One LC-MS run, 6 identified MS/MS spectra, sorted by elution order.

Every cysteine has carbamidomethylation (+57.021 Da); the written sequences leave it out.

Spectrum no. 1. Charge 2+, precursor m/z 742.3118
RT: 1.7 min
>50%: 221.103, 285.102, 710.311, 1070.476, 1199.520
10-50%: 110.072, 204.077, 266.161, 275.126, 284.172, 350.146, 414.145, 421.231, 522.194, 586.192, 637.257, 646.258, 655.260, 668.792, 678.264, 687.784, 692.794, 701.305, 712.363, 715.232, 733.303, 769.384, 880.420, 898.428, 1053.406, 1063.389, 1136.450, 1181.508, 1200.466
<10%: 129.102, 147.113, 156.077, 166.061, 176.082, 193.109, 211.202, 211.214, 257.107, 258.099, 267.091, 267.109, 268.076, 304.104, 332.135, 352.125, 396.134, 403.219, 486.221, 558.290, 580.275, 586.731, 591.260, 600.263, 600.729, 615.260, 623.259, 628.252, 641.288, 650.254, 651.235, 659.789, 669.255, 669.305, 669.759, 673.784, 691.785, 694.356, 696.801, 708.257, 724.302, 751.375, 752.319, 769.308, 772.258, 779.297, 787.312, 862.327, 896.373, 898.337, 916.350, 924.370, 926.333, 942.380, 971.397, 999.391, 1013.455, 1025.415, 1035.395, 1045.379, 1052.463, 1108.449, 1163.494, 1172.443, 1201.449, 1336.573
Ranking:
* M[+15.9949]HEGDEGPGHHHK, 99%
Formula: C60H86N22O21S
Explained intensity: 74%
Organism: Homo sapiens
Measured neutral mass: 1482.609 Da
Identified fragments: 710.31 prec-CH4SO++, 221.10 b2-CH4SO+, 1199.52 y11+, 285.10 b2+, 1070.48 y10+, 284.17 y2+, 110.07 immonium H, 733.30 prec-H2O++, 769.38 y7+, 414.15 b3+, 668.79 y12++, 898.43 y8+, 421.23 y3+, 1181.51 y11-H2O+, 266.16 y2-H2O+, 350.15 b3-CH4SO+, 1136.45 b11-CH4SO+, 586.19 b5+, 712.36 y6+, 1063.39 b10+, 880.42 y8-H2O+, 275.13 internal HH, 715.23 b6+, 522.19 b5-CH4SO+, 659.79 y12-H2O++, 999.39 b10-CH4SO+, 1013.46 y9+, 651.24 b6-CH4SO+, 1052.46 y10-H2O+, 1035.40 a10+, 257.11 a2+, 669.76 b12++ isotope, 600.73 b11++, 669.26 b12++, 558.29 y4+, 708.26 b7-CH4SO+, 129.10 y1-H2O+, 772.26 b7+, 267.09 b2-H2O+, 926.33 b9+, 1336.57 y12+, 898.34 a9+, 147.11 y1+, 267.11 internal HE, 600.26 y11++, 396.13 b3-H2O+, 403.22 y3-H2O+, 862.33 b9-CH4SO+, 591.26 y11-H2O++, 1045.38 b10-H2O+

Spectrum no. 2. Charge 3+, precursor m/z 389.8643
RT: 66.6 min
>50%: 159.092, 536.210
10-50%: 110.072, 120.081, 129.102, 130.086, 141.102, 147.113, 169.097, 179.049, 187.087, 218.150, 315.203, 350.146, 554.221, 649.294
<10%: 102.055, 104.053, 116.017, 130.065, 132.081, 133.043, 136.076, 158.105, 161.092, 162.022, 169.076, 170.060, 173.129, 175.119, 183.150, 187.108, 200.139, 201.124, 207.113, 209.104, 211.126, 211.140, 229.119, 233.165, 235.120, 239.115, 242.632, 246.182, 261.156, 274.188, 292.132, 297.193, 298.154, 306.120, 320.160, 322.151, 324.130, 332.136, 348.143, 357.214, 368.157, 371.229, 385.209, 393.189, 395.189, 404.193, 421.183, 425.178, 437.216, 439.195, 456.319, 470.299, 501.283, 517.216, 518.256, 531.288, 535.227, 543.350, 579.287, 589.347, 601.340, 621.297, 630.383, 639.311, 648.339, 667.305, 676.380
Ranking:
* ETHADLWPAK, 90%
Formula: C53H78N14O16
Explained intensity: 68%
Measured neutral mass: 1166.571 Da
Identified fragments: 159.09 immonium W, 536.21 b5-H2O+, 315.20 y3+, 147.11 y1+, 129.10 y1-H2O+, 218.15 y2+, 130.09 y1-NH3+, 554.22 b5+, 141.10 internal PA-CO, 649.29 b6-H2O+, 350.15 b3-H2O+, 169.10 internal PA, 110.07 immonium H, 667.31 b6+, 158.11 y3++, 421.18 b4-H2O+, 324.13 internal HAD, 639.31 a6+, 200.14 y2-H2O+, 368.16 b3+, 229.12 internal DL, 201.12 y2-NH3+, 501.28 y4+, 209.10 internal HA, 425.18 internal THAD, 439.20 b4+, 102.06 a1+, 239.12 internal TH, 242.63 y4-NH3++, 297.19 y3-H2O+, 437.22 internal HADL

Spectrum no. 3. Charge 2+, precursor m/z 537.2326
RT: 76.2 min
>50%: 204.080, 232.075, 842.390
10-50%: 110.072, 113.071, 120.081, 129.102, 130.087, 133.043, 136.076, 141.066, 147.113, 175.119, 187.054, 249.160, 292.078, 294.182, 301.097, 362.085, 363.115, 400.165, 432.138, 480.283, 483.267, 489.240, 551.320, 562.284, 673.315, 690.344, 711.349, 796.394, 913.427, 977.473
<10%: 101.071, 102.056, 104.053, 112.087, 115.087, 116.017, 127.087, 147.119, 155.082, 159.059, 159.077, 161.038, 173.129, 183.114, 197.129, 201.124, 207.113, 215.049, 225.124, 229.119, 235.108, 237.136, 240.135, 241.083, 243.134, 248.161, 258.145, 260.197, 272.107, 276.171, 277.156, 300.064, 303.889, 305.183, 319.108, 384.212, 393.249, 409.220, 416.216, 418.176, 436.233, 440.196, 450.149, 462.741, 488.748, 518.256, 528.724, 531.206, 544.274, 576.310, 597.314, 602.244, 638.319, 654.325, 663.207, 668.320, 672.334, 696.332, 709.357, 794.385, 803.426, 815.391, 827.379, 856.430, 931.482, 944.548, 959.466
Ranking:
* CAMCASVFK, 99%
Formula: C44H72N12O13S3
Explained intensity: 57%
Organism: Homo sapiens
Measured neutral mass: 1072.451 Da
Identified fragments: 204.08 a2+, 842.39 y7+, 232.08 b2+, 129.10 y1-H2O+, 120.08 immonium F, 711.35 y6+, 133.04 a1+, 147.11 y1+, 294.18 y2+, 363.12 b3+, 130.09 y1-NH3+, 141.07 internal AS-H2O, 551.32 y5+, 913.43 y8+, 480.28 y4+, 301.10 internal CAS-H2O, 292.08 internal MC, 393.25 y3+, 104.05 immonium M, 240.14 internal ASV-H2O, 258.15 internal ASV, 319.11 internal CAS, 277.16 y2-NH3+, 450.15 internal MCAS, 418.18 internal CASV, 528.72 prec-NH3++, 276.17 y2-H2O+, 663.21 b6-H2O+, 159.08 internal AS

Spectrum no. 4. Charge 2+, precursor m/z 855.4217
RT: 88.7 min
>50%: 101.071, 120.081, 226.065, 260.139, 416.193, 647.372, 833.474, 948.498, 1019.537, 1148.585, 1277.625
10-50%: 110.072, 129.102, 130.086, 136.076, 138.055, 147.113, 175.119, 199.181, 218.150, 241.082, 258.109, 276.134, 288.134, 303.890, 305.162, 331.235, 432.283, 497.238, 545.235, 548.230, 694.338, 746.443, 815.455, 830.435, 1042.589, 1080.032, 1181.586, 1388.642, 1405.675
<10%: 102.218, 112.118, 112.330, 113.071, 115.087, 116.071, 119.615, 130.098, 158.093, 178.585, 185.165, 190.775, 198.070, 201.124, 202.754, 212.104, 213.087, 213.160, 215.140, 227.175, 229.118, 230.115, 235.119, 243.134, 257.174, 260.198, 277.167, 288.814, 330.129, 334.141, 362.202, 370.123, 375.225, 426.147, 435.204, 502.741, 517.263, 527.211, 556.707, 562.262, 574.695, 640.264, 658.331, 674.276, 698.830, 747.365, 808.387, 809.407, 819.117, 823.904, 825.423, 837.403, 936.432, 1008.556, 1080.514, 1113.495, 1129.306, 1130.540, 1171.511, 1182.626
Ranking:
* R[+0.9840]FQEEADSVSQTLAK, 99%
Formula: C72H116N20O28
Explained intensity: 59%
Organism: Homo sapiens
Measured neutral mass: 1708.829 Da
Identified fragments: 1019.54 y10+, 1148.59 y11+, 948.50 y9+, 1277.63 y12+, 647.37 y6+, 101.07 immonium Q, 120.08 immonium F, 416.19 b3-NH3+, 833.47 y8+, 147.11 y1+, 129.10 y1-H2O+, 218.15 y2+, 288.13 b2-NH3+, 276.13 internal FQ, 258.11 internal QE, 1405.68 y13+, 694.34 y13-H2O++, 432.28 y4+, 1388.64 y13-NH3+, 305.16 b2+, 130.09 y1-NH3+, 331.24 y3+, 746.44 y7+, 815.46 y8-H2O+, 545.24 b4-NH3+, 674.28 b5-NH3+, 277.17 a2+, 201.12 y2-NH3+, 130.10 a1+, 330.13 internal EEA, 215.14 internal TL, 562.26 b4+, 212.10 internal QT-H2O, 230.12 internal QT

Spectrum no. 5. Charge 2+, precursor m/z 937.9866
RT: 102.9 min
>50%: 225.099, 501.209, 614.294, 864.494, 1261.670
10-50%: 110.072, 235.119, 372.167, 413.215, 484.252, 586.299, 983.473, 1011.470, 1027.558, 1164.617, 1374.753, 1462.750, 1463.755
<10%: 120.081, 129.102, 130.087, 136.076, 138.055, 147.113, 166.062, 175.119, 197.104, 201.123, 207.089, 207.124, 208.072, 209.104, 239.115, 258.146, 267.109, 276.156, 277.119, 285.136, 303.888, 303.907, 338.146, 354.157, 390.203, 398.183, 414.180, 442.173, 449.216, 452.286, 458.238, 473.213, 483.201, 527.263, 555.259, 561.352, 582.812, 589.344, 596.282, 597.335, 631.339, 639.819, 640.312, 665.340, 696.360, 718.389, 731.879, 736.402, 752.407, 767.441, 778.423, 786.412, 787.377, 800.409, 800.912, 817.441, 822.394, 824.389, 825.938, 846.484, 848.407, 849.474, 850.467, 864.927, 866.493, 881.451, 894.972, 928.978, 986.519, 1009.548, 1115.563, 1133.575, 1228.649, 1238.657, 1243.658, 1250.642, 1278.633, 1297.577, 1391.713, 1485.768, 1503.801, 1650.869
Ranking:
* SHFELPHYPGLLAHQ[+0.9840]K, 99%
Formula: C88H127N23O23
Explained intensity: 86%
Organism: Homo sapiens
Measured neutral mass: 1873.959 Da
Identified fragments: 1261.67 y11+, 501.21 b4+, 225.10 b2+, 864.49 y8+, 614.29 b5+, 372.17 b3+, 110.07 immonium H, 1011.47 b8+, 1027.56 y9+, 413.22 y3+, 586.30 a5+, 1164.62 y10+, 484.25 y4+, 1374.75 y12+, 983.47 a8+, 1463.76 b13+ isotope, 1462.75 b13+, 235.12 internal PH, 1650.87 y14+, 848.41 b7+, 1503.80 y13+, 473.21 a4+, 825.94 y14++, 197.10 a2+, 1391.71 b12+, 631.34 y11++, 589.34 internal PGLLAH, 258.15 y2-H2O+, 864.93 b15++, 267.11 internal HQ[+0.9840], 597.34 y5+, 276.16 y2+, 639.82 b11++, 277.12 internal FE, 390.20 internal FEL, 800.91 b14++ isotope, 483.20 b4-H2O+, 596.28 b5-H2O+, 665.34 internal PHYPGL, 767.44 y7+, 354.16 b3-H2O+, 129.10 y1-H2O+, 209.10 internal AH, 136.08 immonium Y, 120.08 immonium F, 1278.63 b11+, 582.81 y10++, 696.36 b12++, 800.41 b14++, 338.15 internal AHQ[+0.9840], 731.88 b13++, 285.14 internal HF, 452.29 internal PGLLA, 398.18 internal PHY, 928.98 prec-H2O++, 147.11 y1+, 414.18 internal HFE, 752.41 y13++, 207.09 b2-H2O+, 207.12 internal PH-CO, 239.12 internal HQ[+0.9840]-CO, 527.26 internal HFEL, 130.09 y1-NH3+

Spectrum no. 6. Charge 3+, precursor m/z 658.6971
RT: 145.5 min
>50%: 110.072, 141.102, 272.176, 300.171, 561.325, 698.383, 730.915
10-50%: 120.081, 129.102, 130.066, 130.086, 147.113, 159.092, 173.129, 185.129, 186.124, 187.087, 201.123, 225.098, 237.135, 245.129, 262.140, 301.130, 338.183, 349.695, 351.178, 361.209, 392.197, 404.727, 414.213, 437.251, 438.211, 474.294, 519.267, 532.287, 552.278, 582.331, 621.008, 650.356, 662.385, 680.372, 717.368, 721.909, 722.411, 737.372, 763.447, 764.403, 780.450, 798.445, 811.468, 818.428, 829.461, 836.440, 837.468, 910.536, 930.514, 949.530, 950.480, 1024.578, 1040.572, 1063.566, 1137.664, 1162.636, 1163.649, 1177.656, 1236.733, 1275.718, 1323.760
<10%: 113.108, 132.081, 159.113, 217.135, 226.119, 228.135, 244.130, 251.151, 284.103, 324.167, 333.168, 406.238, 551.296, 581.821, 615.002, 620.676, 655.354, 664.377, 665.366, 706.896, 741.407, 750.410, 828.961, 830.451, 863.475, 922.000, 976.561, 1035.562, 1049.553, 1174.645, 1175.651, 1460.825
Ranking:
* IWNVHSVLNVLHSLVDK as its M+1 isotope, 90%
Formula: C91H145N25O24
Explained intensity: 75%
Organism: Homo sapiens
Measured neutral mass: 1973.069 Da (M+1 peak)
Identified fragments: 698.38 y6+, 110.07 immonium H, 561.33 y5+, 300.17 b2+, 730.92 y13++, 272.18 a2+, 811.47 y7+, 262.14 y2+, 414.21 b3+, 147.11 y1+, 1063.57 b9+, 159.09 immonium W, 1163.65 b10+ isotope, 1162.64 b10+, 1024.58 y9+, 1323.76 y12+, 225.10 internal HS, 130.09 y1-NH3+, 129.10 y1-H2O+, 837.47 y15++, 301.13 internal WN, 1137.66 y10+, 836.44 b7+, 349.70 y6++, 361.21 y3+, 437.25 internal HSVL, 722.41 y13-H2O++ isotope, 949.53 b8+, 173.13 internal SL-CO, 721.91 y13-H2O++, 474.29 y4+, 910.54 y8+, 351.18 internal NVH, 662.39 y12++, 1236.73 y11+, 930.51 y16++, 798.45 b14-NH3++, 737.37 b6+, 338.18 internal LHS, 818.43 b7-H2O+, 621.01 y16+++ isotope, 532.29 b9++, 1275.72 b11+, 680.37 y6-H2O+, 201.12 internal SL, 237.14 internal VH, 829.46 y15-NH3++ isotope, 780.45 y14++, 438.21 internal NVHS, 251.15 internal LH, 706.90 b12++, 406.24 y7++, 620.68 y16+++, 828.96 y15-NH3++, 228.14 internal LN, 750.41 b13++, 1460.83 y13+, 922.00 y16-NH3++, 581.82 b10++, 741.41 b13-H2O++, 244.13 y2-H2O+, 324.17 internal VHS

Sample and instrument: The analysed material came from Homo sapiens. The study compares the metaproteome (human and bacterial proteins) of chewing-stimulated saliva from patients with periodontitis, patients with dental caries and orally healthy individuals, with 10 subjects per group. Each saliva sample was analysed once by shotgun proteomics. Experimental condition: material: stimulated saliva; extract: LysC and trypsin digest; method: nano-LC C18 reversed phase, Q Exactive HF, top12 DDA HCD. Digestion enzyme: trypsin. Fragmentation type: HCD.